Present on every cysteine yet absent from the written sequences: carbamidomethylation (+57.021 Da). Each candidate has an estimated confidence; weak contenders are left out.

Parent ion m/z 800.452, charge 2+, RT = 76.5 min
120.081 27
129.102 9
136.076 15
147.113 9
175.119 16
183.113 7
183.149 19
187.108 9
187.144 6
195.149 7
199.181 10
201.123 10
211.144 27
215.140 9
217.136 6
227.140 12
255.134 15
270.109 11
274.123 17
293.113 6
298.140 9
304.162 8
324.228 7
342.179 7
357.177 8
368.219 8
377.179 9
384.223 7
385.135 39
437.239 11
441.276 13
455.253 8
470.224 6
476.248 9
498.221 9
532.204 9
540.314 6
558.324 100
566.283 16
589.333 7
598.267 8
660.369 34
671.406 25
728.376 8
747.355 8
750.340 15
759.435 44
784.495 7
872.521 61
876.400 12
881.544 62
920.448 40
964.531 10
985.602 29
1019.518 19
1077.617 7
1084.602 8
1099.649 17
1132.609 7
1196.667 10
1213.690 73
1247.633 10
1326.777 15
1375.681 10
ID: AAMINNLLVAIVSDR [0.99]
Formula: C69H122N20O21S
Explained intensity: 34%
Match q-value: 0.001
Order taken from the database: A1-M3, S13-D14
Peaks accounted for:
y1: 175.119
y3: 377.179
y4: 476.248
y5: 589.333
y6: 660.369
y7: 759.435
y8: 872.521
y9: 985.602
y10: 1099.649
y11: 1213.690
y12: 1326.777
b3: 274.123
b7: 728.376
y11-NH3: 1196.667
b6-NH3: 598.267
internal INN: 342.179
Probable co-eluting peptide: LLGADLVGIAPYDER/2 at m/z 801.43, with y2 304.162, y6 750.340, y8 920.448, y9 1019.518, y10 1132.609, y11 1247.633, y13 1375.681

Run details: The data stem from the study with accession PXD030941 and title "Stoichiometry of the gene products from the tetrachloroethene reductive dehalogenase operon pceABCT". Digestion: trypsin. Acquired on Orbitrap Exploris 480.